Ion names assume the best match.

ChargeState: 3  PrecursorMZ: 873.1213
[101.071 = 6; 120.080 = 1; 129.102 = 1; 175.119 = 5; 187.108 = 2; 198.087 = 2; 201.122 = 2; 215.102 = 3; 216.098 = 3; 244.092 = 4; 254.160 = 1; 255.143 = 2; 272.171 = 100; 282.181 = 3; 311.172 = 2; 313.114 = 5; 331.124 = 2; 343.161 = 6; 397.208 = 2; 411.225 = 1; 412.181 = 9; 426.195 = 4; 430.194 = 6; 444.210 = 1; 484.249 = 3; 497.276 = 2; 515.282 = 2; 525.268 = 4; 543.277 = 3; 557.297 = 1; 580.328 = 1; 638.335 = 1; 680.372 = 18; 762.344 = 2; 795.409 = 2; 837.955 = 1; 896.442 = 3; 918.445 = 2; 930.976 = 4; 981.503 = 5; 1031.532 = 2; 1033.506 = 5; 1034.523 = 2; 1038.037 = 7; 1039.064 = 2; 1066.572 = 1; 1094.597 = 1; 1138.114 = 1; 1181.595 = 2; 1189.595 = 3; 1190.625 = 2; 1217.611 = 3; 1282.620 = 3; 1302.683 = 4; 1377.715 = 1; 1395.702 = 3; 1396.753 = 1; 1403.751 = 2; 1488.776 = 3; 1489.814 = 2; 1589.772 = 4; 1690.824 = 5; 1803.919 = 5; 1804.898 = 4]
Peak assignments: y2 = 272.171; y6 = 680.372; b4-H2O = 412.181; y19 2+ = 1038.037; b3 = 343.161; imm. Q = 101.071; b4 = 430.194; y18 2+ = 981.503; y16 = 1803.919; y9 = 1033.506; y1 = 175.119; int(DQS-H2O) = 313.114; b5-H2O = 525.268; int(DQ) = 244.092; y17 2+ = 930.976; y11 = 1302.683; b2 = 215.102; y4 = 484.249; y10 = 1189.595; y13 = 1488.776; b5 = 543.277; y8 = 896.442; int(QS) = 216.098; a2 = 187.108; a5 = 515.282; y2-NH3 = 255.143; int(QS-H2O) = 198.087; int(DQS) = 331.124; int(SI) = 201.122; y7 = 795.409; y21 2+ = 1138.114; y20 2+ = 1094.597; y15 2+ = 837.955; int(DQSI) = 444.210; y2-H2O = 254.160
What it could be: {"VDQSILTGESVSVIK(fo)HTDPVPDPR": "fairly high"}
Calculated monoisotopic mass: 2616.3395 Da | Precursor error: +1.0 ppm | Share of listed intensity explained: 79% | Backbone bonds with an ion: 18 of 23 | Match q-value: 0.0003 | Precursor neutral mass: 2616.342 Da

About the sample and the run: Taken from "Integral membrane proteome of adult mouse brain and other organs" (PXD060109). The specimen is from Mus musculus. Experimental condition: genotype: wild type; material: skeletal muscle; extract: integral membrane fraction (carbonate-extracted); time: adult. Enzyme: trypsin.